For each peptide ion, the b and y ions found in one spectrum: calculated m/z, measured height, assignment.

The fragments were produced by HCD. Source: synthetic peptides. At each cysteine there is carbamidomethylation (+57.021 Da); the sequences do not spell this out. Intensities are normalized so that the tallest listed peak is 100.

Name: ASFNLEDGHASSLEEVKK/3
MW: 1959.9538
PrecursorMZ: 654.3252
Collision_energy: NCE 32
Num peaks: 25
147.113 37 y(1)
159.076 46 b(2)
275.208 49 y(2)
374.276 20 y(3)
420.188 10 b(4)
503.319 19 y(4)
533.272 7 b(5)
564.306 16 y(10)^2
592.817 36 y(11)^2
632.361 16 y(5)
650.331 47 y(12)^2
714.852 77 y(13)^2
745.445 9 y(6)
771.394 100 y(14)^2
828.415 99 y(15)^2
832.477 14 y(7)
901.950 44 y(16)^2
907.931 6 b(17)^2
919.509 37 y(8)
945.466 26 y(17)^2
990.547 41 y(9)
1127.605 10 y(10)
1184.627 11 y(11)
1299.654 11 y(12)
1428.697 7 y(13)

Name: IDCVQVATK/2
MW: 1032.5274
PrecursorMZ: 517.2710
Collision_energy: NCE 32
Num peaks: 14
147.113 12 y(1)
229.118 35 b(2)
248.160 16 y(2)
319.198 30 y(3)
389.149 19 b(3)
403.215 13 y(7)^2
418.266 26 y(4)
460.729 1 y(8)^2
488.217 2 b(4)
546.325 41 y(5)
616.276 2 b(5)
645.393 38 y(6)
805.424 72 y(7)
920.451 100 y(8)

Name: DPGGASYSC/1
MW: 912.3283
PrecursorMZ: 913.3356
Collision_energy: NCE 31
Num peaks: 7
179.048 42 y(1)
266.081 100 y(2)
327.130 48 b(4)
398.167 88 b(5)
485.199 86 b(6)
648.262 37 b(7)
735.294 32 b(8)

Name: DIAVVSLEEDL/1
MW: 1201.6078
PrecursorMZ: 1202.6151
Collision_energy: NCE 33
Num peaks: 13
132.102 2 y(1)
229.118 22 b(2)
247.129 4 y(2)
300.155 100 b(3)
376.171 3 y(3)
399.224 74 b(4)
498.292 17 b(5)
505.214 2 y(4)
585.324 9 b(6)
618.298 2 y(5)
698.408 1 b(7)
804.399 1 y(7)
827.451 2 b(8)

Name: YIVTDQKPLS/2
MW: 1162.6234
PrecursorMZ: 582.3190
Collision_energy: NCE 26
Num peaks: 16
106.050 2 y(1)
277.155 79 b(2)
316.187 7 y(3)
376.223 12 b(3)
394.711 2 y(7)^2
444.245 2 y(8)^2
444.282 3 y(4)
477.271 3 b(4)
500.787 1 y(9)^2
529.798 2 b(9)^2
687.367 18 y(6)
788.415 57 y(7)
848.451 2 b(7)
887.483 100 y(8)
1000.567 5 y(9)
1058.588 2 b(9)

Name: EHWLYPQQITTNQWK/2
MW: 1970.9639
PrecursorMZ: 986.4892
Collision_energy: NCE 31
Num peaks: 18
267.109 89 b(2)
333.192 13 y(2)
453.188 100 b(3)
461.251 3 y(3)
566.272 34 b(4)
575.294 10 y(4)
622.325 3 y(10)^2
676.341 11 y(5)
729.336 21 b(5)
777.389 24 y(6)
890.473 8 y(7)
1018.532 6 y(8)
1082.505 3 b(8)
1146.590 4 y(9)
1243.643 71 y(10)
1406.706 24 y(11)
1519.790 10 y(12)
1705.870 5 y(13)

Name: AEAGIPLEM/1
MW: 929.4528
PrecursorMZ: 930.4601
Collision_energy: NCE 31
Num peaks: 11
150.058 2 y(1)
201.087 7 b(2)
272.124 5 b(3)
279.101 18 y(2)
329.146 30 b(4)
392.185 6 y(3)
442.230 6 b(5)
489.238 100 y(4)
539.282 5 b(6)
602.322 2 y(5)
781.409 2 b(8)